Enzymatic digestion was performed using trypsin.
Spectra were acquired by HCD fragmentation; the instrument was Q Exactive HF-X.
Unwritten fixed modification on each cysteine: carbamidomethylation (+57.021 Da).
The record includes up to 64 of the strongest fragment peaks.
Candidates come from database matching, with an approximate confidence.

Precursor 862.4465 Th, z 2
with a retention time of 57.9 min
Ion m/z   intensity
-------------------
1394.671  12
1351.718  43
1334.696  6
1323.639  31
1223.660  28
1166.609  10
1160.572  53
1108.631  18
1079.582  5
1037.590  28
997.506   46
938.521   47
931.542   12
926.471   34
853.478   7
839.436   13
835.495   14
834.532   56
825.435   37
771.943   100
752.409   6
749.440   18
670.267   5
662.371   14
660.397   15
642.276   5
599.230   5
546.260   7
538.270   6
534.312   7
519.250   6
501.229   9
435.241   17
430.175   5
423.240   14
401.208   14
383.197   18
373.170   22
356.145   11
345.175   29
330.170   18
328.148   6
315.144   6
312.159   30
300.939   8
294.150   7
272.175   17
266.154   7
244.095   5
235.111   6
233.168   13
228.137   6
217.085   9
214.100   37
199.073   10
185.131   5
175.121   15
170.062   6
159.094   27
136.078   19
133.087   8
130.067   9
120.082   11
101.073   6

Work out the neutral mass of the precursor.
Using (m/z − 1.00728) × 2, the mass is 1722.878 Da.

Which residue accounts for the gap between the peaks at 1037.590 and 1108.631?
The gap amounts to 71.041; the matching residue is alanine (A) at residue mass 71.037.

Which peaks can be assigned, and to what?
101.07 immonium Q, 136.08 immonium Y, 159.09 immonium W, 175.12 y1, 272.18 y2, 345.18 a2, 373.17 b2, 430.18 int. WQD, 435.24 y3, 501.23 b3, 534.31 y4, 599.23 b4-NH3, 662.37 y5, 670.27 b5-NH3, 825.44 y6, 938.52 y7, 1037.59 y8, 1108.63 y9, 1223.66 y10, 1334.70 y11-NH3, 1351.72 y11

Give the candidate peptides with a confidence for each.
WWQDAVIYQVYPR
P(correct): 99%
Probably co-isolated: ESLAYYASSTLDTFR, charge 2, m/z 862.42; its peaks: 217.09 b2, 330.17 b3, 401.21 b4, 423.24 y3, 538.27 y4, 839.44 y7, 926.47 y8, 997.51 y9, 1160.57 y10, 1323.64 y11, 1394.67 y12